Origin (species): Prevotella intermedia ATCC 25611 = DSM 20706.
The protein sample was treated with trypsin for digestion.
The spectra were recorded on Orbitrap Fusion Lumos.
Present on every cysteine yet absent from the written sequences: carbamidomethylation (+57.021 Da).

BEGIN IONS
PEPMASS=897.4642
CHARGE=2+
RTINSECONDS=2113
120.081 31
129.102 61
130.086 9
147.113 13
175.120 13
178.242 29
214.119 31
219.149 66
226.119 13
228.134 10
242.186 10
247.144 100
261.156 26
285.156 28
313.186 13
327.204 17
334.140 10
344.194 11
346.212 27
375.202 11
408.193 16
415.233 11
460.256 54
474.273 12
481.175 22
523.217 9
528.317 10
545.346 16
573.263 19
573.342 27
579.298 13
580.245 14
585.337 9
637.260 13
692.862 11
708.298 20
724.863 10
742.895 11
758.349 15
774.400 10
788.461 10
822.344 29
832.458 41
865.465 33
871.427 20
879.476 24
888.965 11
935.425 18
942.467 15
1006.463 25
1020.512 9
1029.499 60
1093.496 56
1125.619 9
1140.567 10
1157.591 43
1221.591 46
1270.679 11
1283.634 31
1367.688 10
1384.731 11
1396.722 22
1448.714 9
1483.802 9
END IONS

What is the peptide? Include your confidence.
FVVNIKSALNANDM(ox)NK 0.99

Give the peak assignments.
147.113 [y1] | 261.156 [y2] | 408.193 [y3] | 523.217 [y4] | 637.260 [y5] | 708.298 [y6] | 822.344 [y7] | 935.425 [y8] | 1006.463 [y9] | 1093.496 [y10] | 1221.591 [y11] | 1448.714 [y13] | 724.863 [y13^2] | 774.400 [y14^2] | 247.144 [b2] | 346.212 [b3] | 460.256 [b4] | 573.342 [b5] | 788.461 [b7] | 129.102 [y1-18] | 130.086 [y1-17] | 344.194 [y3-64] | 573.263 [y5-64] | 758.349 [y7-64] | 871.427 [y8-64] | 942.467 [y9-64] | 1029.499 [y10-64] | 1157.591 [y11-64] | 1270.679 [y12-64] | 692.862 [y13-64^2] | 219.149 [a2] | 545.346 [a5] | 865.465 [prec-64^2] | 214.119 [internal VN] | 228.134 [internal NI] | 242.186 [internal IK] | 313.186 [internal VVN] | 327.204 [internal VNI] | 120.081 [Imm-F]